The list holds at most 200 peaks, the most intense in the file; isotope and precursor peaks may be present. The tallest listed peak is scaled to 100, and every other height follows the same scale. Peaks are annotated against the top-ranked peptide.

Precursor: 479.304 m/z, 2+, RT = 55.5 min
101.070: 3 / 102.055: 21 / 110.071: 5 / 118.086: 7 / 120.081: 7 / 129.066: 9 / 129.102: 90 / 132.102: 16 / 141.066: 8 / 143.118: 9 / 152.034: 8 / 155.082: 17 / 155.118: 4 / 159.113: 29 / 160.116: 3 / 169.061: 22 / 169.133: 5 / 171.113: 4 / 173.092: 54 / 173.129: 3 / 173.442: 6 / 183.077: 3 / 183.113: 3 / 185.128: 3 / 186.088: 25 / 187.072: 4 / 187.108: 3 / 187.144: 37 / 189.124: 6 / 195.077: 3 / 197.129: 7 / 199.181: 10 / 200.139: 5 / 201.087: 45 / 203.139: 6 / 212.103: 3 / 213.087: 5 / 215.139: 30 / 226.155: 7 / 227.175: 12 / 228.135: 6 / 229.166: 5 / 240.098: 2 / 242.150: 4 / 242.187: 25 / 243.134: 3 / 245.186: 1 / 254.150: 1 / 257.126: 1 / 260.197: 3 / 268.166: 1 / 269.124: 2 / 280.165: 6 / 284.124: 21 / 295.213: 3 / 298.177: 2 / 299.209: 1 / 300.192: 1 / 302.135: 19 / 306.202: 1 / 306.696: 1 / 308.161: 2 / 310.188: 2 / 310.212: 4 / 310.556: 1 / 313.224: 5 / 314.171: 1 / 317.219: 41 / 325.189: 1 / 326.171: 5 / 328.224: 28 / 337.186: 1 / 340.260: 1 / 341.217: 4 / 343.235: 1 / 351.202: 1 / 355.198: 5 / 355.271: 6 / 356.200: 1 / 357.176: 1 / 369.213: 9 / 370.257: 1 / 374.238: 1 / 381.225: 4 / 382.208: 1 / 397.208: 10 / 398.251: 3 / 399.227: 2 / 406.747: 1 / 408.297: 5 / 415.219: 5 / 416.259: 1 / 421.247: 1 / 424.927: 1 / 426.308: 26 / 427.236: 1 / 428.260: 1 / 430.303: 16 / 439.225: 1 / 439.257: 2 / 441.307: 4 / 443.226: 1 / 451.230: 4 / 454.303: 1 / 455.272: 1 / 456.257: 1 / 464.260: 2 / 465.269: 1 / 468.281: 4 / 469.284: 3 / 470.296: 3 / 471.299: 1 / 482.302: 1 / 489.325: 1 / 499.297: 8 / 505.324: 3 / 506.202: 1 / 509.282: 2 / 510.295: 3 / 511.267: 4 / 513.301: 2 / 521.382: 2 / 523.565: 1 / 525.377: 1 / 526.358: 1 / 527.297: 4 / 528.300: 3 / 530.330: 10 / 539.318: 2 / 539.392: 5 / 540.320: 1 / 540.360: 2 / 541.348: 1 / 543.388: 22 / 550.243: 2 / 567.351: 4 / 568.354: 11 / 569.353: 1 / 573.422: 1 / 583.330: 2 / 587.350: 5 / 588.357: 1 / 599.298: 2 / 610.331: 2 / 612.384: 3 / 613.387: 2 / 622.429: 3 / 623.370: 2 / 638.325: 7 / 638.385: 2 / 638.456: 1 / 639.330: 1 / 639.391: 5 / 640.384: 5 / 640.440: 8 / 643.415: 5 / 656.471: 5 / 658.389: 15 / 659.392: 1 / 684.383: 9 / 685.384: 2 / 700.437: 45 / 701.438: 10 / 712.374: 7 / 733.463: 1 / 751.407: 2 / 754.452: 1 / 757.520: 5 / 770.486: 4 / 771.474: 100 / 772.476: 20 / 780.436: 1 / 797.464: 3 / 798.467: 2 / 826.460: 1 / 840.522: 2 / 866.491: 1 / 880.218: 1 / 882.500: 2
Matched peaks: 118.086: y1 +V | 189.124: y2 +A | 317.219: y3 +K | 430.303: y4 +L | 543.388: y5 +L | 656.471: y6 +I | 757.520: y7 +T | 201.087: b2 +AE | 302.135: b3 +T | 415.219: b4 +I | 840.522: b8 | 171.113: y2-H2O | 299.209: y3-H2O | 300.192: y3-NH3 | 526.358: y5-NH3 | 370.257: y7-H2O++ | 183.077: b2-H2O | 284.124: b3-H2O | 397.208: b4-H2O | 510.295: b5-H2O | 173.092: a2 | 470.296: precursor-H2O++ | 310.212: TIL-H2O internal | 313.224: LKA internal | 328.224: TIL internal | 340.260: ILL internal | 355.271: LLK internal | 426.308: LLKA internal | 441.307: TILL internal | 102.055: imm. E
Assignment: AETILLKAV
Est. probability: 99%
Mods: none | Molecular formula: C44H80N10O13 | Calculated mass: 956.5906 Da | Explained intensity: 29% | Bond coverage: 7 of 8 | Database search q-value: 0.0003

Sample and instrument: The sample material stems from Homo sapiens. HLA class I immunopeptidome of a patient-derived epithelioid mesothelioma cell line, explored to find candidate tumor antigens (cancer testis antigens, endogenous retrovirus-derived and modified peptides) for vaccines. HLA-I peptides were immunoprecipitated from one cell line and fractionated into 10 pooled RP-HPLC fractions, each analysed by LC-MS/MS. Data were acquired on peptides that had not been treated with a protease. The data come from Orbitrap Fusion.